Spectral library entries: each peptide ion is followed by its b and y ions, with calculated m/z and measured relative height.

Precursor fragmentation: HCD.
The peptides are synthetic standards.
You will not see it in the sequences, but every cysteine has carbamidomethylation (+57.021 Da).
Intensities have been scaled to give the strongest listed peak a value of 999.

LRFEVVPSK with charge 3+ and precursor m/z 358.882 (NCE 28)
(147.1128 190) "y1"
(166.1024 130) "y3++"
(215.6366 10) "y4++"
(234.1448 430) "y2"
(270.1924 70) "b2"
(273.6554 60) "b4++"
(323.1896 10) "b5++"
(331.1976 999) "y3"
(417.2609 50) "b3"
(430.2660 110) "y4"
(481.2769 20) "y8++"
(546.3035 879) "b4"
(645.3719 779) "b5"
(744.4403 30) "b6"

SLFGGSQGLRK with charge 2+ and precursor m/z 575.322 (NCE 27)
(201.1234 227) "b2"
(401.7301 91) "y8++"
(473.3195 45) "y4"
(475.2643 999) "y9++"
(531.8063 91) "y10++"
(745.4315 91) "y7"
(802.4530 409) "y8"
(949.5214 409) "y9"

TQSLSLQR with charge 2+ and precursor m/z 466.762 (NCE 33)
(175.1190 310) "y1"
(230.1135 180) "b2"
(303.1775 50) "y2"
(317.1456 50) "b3"
(416.2616 70) "y3"
(503.2936 290) "y4"
(616.3777 220) "y5"
(703.4097 999) "y6"
(831.4683 20) "y7"

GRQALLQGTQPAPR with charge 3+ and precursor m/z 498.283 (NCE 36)
(175.1190 90) "y1"
(214.1299 30) "b2"
(220.6344 60) "y4++"
(263.6584 30) "b5++"
(272.1717 150) "y2"
(320.2005 20) "b6++"
(342.1884 40) "b3"
(343.2088 70) "y3"
(413.2256 170) "b4"
(440.2616 999) "y4"
(526.3096 519) "b5"
(568.3202 110) "y5"
(639.3937 340) "b6"
(669.3679 60) "y6"
(726.3893 300) "y7"
(767.4523 120) "b7"
(824.4737 70) "b8"
(854.4479 100) "y8"
(925.5214 30) "b9"

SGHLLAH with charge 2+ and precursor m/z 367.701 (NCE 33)
(145.0608 20) "b2"
(156.0768 999) "y1"
(227.1139 190) "y2"
(282.1197 190) "b3"
(295.6741 100) "y5++"
(324.1848 20) "y6++"
(340.1979 70) "y3"
(395.2037 60) "b4"
(453.2820 90) "y4"
(508.2878 30) "b5"
(579.3250 10) "b6"

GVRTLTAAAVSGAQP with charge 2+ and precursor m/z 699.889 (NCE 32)
(116.0706 460) "y1"
(244.1292 120) "y2"
(313.1983 30) "b3"
(315.1663 80) "y3"
(350.2110 30) "b7++"
(385.7296 280) "b8++"
(414.2459 40) "b4"
(421.2481 649) "b9++"
(459.2198 30) "y5"
(470.7823 270) "b10++"
(514.2984 100) "b11++"
(527.3300 40) "b5"
(542.8091 60) "b12++"
(558.2882 10) "y6"
(578.3276 40) "b13++"
(628.3777 70) "b6"
(642.3569 20) "b14++"
(699.4148 140) "b7"
(770.4519 330) "b8"
(841.4890 999) "b9"
(940.5574 629) "b10"
(985.5313 20) "y11"
(1027.5895 240) "b11"
(1084.6110 190) "b12"
(1155.6481 500) "b13"
(1283.7067 280) "b14"

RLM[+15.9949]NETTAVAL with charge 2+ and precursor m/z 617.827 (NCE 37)
(132.1019 350) "y1"
(203.1390 390) "y2"
(270.1924 20) "b2"
(330.6603 140) "b5++"
(381.1842 50) "b6++"
(417.2278 60) "b3"
(531.2708 100) "b4"
(660.3134 170) "b5"
(761.3610 90) "b6"
(862.4088 270) "b7"
(933.4459 999) "b8"
(1032.5143 190) "b9"
(1103.5514 60) "b10"

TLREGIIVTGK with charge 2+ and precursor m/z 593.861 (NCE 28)
(147.1128 300) "y1"
(204.1343 709) "y2"
(215.1390 40) "b2"
(305.1819 999) "y3"
(335.6978 20) "b6++"
(371.2401 50) "b3"
(392.2398 80) "b7++"
(404.2504 290) "y4"
(441.7740 50) "b8++"
(486.7955 20) "y9++"
(492.2979 60) "b9++"
(500.2827 40) "b4"
(517.3344 80) "y5"
(520.8086 20) "b10++"
(543.3375 30) "y10++"
(557.3042 20) "b5"
(670.3882 380) "b6"
(687.4399 30) "y7"
(783.4723 779) "b7"
(816.4825 60) "y8"
(882.5407 969) "b8"
(972.5837 30) "y9"
(983.5884 500) "b9"
(1040.6099 290) "b10"

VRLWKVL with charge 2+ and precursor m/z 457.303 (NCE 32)
(132.1019 130) "y1"
(231.1703 170) "y2"
(256.1768 80) "b2"
(342.2212 80) "b5++"
(359.2653 20) "y3"
(369.2609 80) "b3"
(391.7554 779) "b6++"
(555.3401 460) "b4"
(683.4351 999) "b5"
(782.5035 100) "b6"

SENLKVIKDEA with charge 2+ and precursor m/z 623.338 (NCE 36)
(217.0819 999) "b2"
(331.1248 689) "b3"
(444.2089 310) "b4"
(515.3006 100) "y9++"
(572.3038 50) "b5"
(575.3035 260) "y5"
(671.3723 460) "b6"
(674.3719 230) "y6"
(784.4564 150) "b7"
(802.4669 470) "y7"
(915.5510 130) "y8"
(1029.5939 70) "y9"